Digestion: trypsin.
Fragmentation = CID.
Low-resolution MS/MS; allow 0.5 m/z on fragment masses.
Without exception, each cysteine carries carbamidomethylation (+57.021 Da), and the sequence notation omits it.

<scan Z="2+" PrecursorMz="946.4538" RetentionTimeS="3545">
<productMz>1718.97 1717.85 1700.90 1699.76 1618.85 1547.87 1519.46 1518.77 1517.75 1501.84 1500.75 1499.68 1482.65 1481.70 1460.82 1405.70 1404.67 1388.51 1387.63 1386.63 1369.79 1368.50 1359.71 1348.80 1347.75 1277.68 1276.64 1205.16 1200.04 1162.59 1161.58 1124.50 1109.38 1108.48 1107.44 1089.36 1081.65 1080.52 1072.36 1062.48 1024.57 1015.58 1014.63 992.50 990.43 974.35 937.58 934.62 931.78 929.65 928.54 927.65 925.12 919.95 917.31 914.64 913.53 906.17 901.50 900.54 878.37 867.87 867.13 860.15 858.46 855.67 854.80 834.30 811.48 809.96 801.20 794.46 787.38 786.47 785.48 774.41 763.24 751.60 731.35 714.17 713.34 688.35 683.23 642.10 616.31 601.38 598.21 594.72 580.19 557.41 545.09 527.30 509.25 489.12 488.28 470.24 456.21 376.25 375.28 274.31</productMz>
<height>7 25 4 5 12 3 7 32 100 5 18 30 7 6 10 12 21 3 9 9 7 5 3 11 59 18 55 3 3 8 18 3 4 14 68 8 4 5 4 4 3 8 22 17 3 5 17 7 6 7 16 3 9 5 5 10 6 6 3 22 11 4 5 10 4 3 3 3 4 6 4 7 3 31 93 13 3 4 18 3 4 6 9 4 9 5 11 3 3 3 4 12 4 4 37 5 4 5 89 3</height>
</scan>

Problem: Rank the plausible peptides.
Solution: SADASLADM(ox)NDPSLITVR [very high]

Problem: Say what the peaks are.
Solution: {"y2": 274.31, "y3": 375.28, "y3 isotope": 376.25, "y4": 488.28, "y4 isotope": 489.12, "b6-H2O": 527.30, "b7-H2O": 598.21, "y5": 601.38, "b7": 616.31, "y6": 688.35, "b8-H2O": 713.34, "b8": 731.35, "y14++": 774.41, "y7": 785.48, "y7 isotope": 786.47, "y15++": 809.96, "b9": 878.37, "y8": 900.54, "y8 isotope": 901.50, "parent-H2O++": 937.58, "b10-H2O": 974.35, "b10": 992.50, "y9": 1014.63, "y9 isotope": 1015.58, "b11": 1107.44, "b11 isotope": 1108.48, "y10": 1161.58, "y10 isotope": 1162.59, "y11": 1276.64, "y11 isotope": 1277.68, "y12": 1347.75, "y12 isotope": 1348.80, "b14-H2O": 1386.63, "b14": 1404.67, "b14 isotope": 1405.70, "y13": 1460.82, "b15-H2O": 1499.68, "b15-H2O isotope": 1500.75, "b15": 1517.75, "b15 isotope": 1518.77, "y14": 1547.87, "y15": 1618.85, "b17-H2O": 1699.76, "b17": 1717.85, "b17 isotope": 1718.97}

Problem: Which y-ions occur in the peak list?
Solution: y2, y3, y4, y5, y6, y7, y8, y9, y10, y11, y12, y13, y14 and y15.

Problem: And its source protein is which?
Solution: Protein HemX (hemX, P09127), residues 164 to 181.

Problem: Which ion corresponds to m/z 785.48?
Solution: m/z 785.48 is y7: the last 7 residues (PSLITVR), charge 1+.

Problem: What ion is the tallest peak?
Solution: m/z 1517.75, ion b15, the first 15 residues (SADASLADMNDPSLI), charge 1+.